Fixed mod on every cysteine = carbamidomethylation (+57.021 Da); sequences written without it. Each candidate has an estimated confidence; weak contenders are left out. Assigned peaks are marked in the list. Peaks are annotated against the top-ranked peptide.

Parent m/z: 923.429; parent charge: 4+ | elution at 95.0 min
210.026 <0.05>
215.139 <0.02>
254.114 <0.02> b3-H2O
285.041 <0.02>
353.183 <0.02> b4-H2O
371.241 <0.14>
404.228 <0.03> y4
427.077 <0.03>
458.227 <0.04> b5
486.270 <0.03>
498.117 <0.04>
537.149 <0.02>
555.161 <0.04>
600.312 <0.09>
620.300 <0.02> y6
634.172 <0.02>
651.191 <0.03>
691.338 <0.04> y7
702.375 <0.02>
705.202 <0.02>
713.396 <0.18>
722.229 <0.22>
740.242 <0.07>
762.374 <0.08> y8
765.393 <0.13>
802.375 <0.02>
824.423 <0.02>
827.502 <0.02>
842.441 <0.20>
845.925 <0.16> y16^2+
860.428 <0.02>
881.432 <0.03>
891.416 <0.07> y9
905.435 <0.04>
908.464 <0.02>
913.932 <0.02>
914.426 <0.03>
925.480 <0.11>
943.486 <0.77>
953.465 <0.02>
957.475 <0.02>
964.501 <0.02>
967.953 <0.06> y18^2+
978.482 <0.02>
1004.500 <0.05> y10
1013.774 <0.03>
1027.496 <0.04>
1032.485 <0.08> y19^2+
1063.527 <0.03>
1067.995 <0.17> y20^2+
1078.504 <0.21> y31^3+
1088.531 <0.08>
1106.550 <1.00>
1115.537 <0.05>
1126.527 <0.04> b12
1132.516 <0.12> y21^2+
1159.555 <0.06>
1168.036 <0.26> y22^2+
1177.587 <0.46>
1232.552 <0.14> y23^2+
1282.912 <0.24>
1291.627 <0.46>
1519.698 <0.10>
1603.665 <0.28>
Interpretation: SPSVSPVGTANETEAEAEEDTREKGDLEAATDSAAR
Posterior probability: 90%
Modified residues: none | Explained intensity: 23% | Bonds covered: 15 of 35 | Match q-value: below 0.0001 | Precursor neutral mass: 3689.687 Da | Order not shown by the fragments: S1-S5, P6-E12, E19-D20, T21-D26, T31-D32, S33-R36

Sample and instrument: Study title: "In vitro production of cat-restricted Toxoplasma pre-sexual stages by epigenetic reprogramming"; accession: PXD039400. The study covers Homo sapiens and Toxoplasma gondii RH. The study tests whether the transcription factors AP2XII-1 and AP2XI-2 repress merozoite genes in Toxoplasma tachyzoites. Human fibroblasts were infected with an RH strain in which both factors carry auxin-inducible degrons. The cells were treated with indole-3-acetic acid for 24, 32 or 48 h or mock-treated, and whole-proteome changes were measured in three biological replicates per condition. Conditions of this sample: strain: RH AP2XII-1 mAID / AP2XI-2 mAID; material: infected human foreskin fibroblast cells; genotype: AP2XII-1 and AP2XI-2 conditional double knockdown (auxin-inducible degron); treatment: indole-3-acetic acid (AP2 depletion); time: 48 h; medium: DMEM with 10% fetal bovine serum. Digested with trypsin. Note that the instrument was Q Exactive HF.